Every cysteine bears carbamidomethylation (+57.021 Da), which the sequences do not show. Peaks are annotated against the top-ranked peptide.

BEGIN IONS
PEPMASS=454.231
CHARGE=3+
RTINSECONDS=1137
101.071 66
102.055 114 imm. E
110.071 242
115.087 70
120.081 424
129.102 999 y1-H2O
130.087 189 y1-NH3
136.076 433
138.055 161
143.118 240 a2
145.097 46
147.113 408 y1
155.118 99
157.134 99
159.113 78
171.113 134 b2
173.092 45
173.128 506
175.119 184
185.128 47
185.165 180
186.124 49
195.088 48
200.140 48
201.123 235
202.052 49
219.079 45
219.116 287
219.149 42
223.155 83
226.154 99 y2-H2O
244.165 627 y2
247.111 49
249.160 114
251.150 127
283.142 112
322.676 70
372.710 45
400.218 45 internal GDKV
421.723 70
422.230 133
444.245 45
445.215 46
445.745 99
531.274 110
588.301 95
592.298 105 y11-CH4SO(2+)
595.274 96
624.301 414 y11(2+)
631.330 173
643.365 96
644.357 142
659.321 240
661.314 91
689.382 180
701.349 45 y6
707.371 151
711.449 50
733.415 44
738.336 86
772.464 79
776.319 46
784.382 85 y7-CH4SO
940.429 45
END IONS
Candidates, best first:
  IGDKVM[+15.9949]NDVEPK | 99%
Mods: oxidation on M6; Elemental formula: C57H97N15O21S; Monoisotopic mass: 1359.6704 Da; Bonds covered: 5 of 11; Stretches of unproven order: D3-M6, N7-E10

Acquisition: Protein digestion was performed with trypsin.